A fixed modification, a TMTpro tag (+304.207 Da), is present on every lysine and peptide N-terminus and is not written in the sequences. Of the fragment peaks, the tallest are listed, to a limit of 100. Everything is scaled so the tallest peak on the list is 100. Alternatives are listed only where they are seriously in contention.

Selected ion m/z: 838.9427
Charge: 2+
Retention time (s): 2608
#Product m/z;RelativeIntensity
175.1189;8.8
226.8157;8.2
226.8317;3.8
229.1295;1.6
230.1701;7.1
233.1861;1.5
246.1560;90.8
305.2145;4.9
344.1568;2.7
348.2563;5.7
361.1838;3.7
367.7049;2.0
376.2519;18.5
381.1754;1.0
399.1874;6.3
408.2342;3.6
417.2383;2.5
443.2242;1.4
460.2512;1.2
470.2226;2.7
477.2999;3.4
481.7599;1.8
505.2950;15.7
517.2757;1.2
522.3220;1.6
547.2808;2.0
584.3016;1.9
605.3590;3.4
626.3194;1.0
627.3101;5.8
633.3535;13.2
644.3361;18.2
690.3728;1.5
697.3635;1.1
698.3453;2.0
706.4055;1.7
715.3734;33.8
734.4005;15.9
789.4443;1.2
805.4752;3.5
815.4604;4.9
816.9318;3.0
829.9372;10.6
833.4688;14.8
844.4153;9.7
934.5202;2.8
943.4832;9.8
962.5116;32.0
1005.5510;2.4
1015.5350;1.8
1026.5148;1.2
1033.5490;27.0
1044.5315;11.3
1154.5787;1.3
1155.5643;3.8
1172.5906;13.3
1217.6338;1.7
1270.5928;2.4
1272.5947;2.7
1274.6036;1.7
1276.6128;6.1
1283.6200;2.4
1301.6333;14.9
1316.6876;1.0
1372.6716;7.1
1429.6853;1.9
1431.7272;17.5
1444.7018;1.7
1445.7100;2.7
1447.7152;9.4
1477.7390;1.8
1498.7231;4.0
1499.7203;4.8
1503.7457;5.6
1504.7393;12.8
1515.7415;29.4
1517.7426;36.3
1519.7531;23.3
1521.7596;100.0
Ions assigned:
175.1189  y1
229.1295  y2-17
246.1560  y2
305.2145  tag ion
344.1568  y3-17
348.2563  a1
361.1838  y3
376.2519  b1
399.1874  PSVD internal
443.2242  y4-17
460.2512  y4
470.2226  PSVDA internal
477.2999  a2
505.2950  b2
547.2808  y5
605.3590  a3
626.3194  y6-18
627.3101  y6-17
633.3535  b3
644.3361  y6
697.3635  y7-18
698.3453  y7-17
706.4055  a4
715.3734  y7
734.4005  b4
805.4752  a5
815.4604  b5-18
829.9372  parent-18(2+)
833.4688  b5
844.4153  y8
934.5202  a6
943.4832  y9
962.5116  b6
1005.5510  a7
1015.5350  b7-18
1026.5148  y10-18
1033.5490  b7
1044.5315  y10
1154.5787  y11-18
1155.5643  y11-17
1172.5906  y11
1217.6338  b9
1283.6200  y12-18
1301.6333  y12
1431.7272  b11
Best match: AEQTVEAPSVDAR (prob. 99%)
Elemental formula: C64[13C]7H118N18[15N]2O26; Calculated mass: 1675.8702 Da; Explained intensity: 60%; Bonds covered: 12 of 12; Cleavage: one end was not made by the enzyme

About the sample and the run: Digestion enzyme: trypsin. Data acquired on Orbitrap Fusion Lumos.